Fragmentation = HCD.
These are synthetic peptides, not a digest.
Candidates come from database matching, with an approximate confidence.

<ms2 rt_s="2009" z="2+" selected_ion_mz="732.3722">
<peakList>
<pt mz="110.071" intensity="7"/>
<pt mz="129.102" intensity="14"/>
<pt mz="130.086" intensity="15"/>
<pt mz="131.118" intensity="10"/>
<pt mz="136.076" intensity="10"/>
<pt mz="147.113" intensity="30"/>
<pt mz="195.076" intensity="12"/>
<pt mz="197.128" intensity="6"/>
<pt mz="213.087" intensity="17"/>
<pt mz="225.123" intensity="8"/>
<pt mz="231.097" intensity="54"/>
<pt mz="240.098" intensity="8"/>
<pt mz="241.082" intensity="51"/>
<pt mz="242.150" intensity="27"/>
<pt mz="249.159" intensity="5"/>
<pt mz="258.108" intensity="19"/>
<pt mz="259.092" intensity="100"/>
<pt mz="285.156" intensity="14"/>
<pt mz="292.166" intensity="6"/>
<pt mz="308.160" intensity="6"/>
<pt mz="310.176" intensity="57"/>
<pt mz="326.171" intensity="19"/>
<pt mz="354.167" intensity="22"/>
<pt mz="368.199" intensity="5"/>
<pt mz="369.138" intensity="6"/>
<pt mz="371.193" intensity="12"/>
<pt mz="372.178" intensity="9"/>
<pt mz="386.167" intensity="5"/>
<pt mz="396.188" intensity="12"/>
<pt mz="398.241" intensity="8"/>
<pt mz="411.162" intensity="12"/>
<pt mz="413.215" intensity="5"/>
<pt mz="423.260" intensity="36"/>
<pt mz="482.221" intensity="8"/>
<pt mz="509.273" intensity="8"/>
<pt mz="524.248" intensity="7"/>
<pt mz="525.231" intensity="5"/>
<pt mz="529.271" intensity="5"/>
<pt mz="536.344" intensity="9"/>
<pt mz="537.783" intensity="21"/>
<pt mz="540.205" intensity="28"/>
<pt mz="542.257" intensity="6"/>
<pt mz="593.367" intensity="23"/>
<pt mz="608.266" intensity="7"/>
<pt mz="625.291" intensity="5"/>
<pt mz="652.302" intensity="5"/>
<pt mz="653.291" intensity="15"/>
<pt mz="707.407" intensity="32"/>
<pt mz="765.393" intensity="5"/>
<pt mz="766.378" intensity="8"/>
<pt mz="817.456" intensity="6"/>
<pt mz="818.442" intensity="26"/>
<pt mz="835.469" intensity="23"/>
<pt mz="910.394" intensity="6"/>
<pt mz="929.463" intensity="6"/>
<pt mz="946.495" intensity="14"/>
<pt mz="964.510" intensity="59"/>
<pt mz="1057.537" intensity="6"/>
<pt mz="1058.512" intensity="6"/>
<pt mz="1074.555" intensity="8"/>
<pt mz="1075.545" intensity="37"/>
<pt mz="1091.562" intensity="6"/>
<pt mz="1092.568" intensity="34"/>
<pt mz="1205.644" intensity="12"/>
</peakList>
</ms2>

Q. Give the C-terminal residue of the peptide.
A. Lysine, i.e. K.

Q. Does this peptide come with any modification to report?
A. No, there is none to report.

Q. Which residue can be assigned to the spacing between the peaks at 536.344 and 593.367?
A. The two peaks differ by 57.023; this matches glycine (G), residue mass 57.021.

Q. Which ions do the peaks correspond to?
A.
ion	m/z
y_1+ +K	147.113
y_2+ +Y	310.176
y_3+ +L	423.260
y_4+ +L	536.344
y_5+ +G	593.367
y_6+ +N	707.407
y_7+ +Q	835.469
y_8+ +E	964.510
y_9+ +Q	1092.568
y_10+ +I	1205.644
b_2+ +EE	259.092
b_3+ +I	372.178
y_1-H2O+	129.102
y_1-NH3+	130.086
y_2-H2O+	292.166
y_7-NH3+	818.442
y_8-H2O+	946.495
y_9-H2O+	1074.555
y_9-NH3+	1075.545
y_9-H2O++	537.783
b_2-H2O+	241.082
b_3-H2O+	354.167
b_4-H2O+	482.221
b_8-H2O+	910.394
a_2+	231.097
internal QE-H2O	240.098
internal IQ	242.150
internal QE	258.108
internal NGL	285.156
internal EIQ	371.193
internal QEQ	386.167
internal NGLL	398.241
internal QNGL	413.215
immonium Y	136.076

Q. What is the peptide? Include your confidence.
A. EEIQEQNGLLYK, firm, 99%

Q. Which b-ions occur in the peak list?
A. b2 and b3.